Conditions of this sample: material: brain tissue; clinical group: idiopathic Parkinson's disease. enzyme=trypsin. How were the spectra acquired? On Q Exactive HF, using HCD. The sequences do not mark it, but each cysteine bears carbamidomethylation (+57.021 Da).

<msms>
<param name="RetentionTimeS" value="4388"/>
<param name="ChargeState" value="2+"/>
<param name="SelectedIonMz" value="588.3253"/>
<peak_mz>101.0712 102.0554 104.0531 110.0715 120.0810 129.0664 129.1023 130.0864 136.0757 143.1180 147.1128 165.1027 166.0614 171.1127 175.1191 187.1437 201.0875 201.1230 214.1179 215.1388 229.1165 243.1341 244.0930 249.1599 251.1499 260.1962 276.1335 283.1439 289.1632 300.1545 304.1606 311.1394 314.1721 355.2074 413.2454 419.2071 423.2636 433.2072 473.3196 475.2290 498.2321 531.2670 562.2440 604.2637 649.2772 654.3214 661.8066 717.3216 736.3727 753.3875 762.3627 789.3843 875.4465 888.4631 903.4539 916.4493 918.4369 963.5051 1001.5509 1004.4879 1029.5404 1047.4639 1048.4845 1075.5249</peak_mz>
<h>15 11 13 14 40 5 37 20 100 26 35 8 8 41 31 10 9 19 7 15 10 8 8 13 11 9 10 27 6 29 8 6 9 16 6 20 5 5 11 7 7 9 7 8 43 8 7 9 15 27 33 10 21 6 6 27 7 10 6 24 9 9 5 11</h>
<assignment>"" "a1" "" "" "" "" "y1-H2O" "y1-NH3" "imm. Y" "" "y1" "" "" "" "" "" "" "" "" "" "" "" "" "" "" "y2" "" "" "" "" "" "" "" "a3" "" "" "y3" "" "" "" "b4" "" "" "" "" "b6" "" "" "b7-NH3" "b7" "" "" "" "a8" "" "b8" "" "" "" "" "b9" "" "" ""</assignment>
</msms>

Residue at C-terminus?
Lysine, K.

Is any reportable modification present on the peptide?
No.

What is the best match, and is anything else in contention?
ERPDVGVYIK
Confidence: 98%

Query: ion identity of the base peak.
mz=136.0757; ion=imm. Y; description=the immonium ion of tyrosine